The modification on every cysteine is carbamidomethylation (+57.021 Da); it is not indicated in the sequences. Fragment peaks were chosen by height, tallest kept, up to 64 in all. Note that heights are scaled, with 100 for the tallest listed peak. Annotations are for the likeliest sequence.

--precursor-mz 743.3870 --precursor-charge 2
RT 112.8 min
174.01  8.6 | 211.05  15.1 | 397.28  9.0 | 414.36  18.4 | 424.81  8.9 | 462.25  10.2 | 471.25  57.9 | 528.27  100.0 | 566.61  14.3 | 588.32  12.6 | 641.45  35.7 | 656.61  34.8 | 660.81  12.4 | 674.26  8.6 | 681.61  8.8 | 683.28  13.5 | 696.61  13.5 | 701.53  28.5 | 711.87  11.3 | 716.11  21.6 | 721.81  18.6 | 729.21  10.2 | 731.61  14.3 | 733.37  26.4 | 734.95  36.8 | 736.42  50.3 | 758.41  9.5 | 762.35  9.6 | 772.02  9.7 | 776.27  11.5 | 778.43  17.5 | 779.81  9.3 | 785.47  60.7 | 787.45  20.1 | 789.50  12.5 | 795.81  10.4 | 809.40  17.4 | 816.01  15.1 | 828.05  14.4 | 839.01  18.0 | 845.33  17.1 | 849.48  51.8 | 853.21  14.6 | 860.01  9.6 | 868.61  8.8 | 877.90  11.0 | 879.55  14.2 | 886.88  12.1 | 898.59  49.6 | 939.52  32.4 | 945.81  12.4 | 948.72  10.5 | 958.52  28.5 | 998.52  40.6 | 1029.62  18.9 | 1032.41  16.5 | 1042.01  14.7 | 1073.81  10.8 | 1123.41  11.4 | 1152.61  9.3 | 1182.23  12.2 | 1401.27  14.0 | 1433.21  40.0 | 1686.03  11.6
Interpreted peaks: 414.36 -> y4+; 471.25 -> y5+; 528.27 -> y6+; 641.45 -> y7+; 785.47 -> y9+; 898.59 -> y10+; 588.32 -> b5+; 701.53 -> b6+; 758.41 -> b7+; 845.33 -> b8+; 958.52 -> b9+; 683.28 -> b6-H2O+; 397.28 -> a4+ or y4-NH3+
Top candidate: YGGFYLGSIGGPAAR (high, 99%)
Calculated monoisotopic mass: 1484.7412 Da | Precursor mass error: +12.3 ppm | Backbone bonds with an ion: 7 of 14 | From protein: Fumarate hydratase class I (fumA, A0A975BU05) | Location: 473-487 | Protein's organism: Desulfonema magnum | Stretches of unproven order: Y1-Y5, P12-R15

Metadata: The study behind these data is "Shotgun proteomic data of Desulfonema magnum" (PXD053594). Origin (species): Desulfonema magnum str. Montpellier. Experimental condition: material: cells; medium: benzoate; extract: whole-cell lysate, in-solution tryptic digest (shotgun). Proteins were subjected to digestion with trypsin. Mass spectrometer: Bruker Daltonics amaZon series. MS2 resolution: low (0.5 m/z tolerance).